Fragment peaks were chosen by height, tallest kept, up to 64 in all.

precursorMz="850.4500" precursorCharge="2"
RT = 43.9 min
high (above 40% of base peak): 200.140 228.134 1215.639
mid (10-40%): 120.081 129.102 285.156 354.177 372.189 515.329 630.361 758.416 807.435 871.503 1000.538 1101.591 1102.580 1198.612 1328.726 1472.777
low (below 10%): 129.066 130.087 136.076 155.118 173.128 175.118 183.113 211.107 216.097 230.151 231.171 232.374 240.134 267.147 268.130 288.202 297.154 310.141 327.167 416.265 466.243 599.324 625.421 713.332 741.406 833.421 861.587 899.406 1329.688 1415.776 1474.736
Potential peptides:
- NLGSINTELQDVQRI (99%)
Modifications: none | Precursor mass error: -2.7 ppm | Matched intensity: 72% | Bond coverage: 12 of 14 | From protein: Vesicle-trafficking protein SEC22b (SEC22B, O75396) | Residues: 134-148 | Neutral mass: 1698.885 Da | Order taken from the database: N1-L2, R14-I15
Explained peaks:
- a2, 200.140
- b2, 228.134
- y10, 1215.639
- b4-H2O, 354.177
- y13, 1472.777
- y4, 515.329
- y7, 871.503
- y6, 758.416
- y9, 1101.591
- y8, 1000.538
- y11, 1328.726
- b3, 285.156
- y10-NH3, 1198.612
- b4, 372.189
- y5, 630.361
- internal NT, 216.097
- y2, 288.202
- y12, 1415.776
- y3, 416.265
- b2-NH3, 211.107
- b3-NH3, 268.130
- b6, 599.324
- b3-H2O, 267.147

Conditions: The sample comes from Homo sapiens. Sample details: material: lung tissue; clinical group: lung squamous cell carcinoma tumor; method: label-free LC-MS/MS, Q Exactive, basic reversed-phase fractionation; fraction: bRPLC fraction 01. For these spectra the fragmentation method was HCD.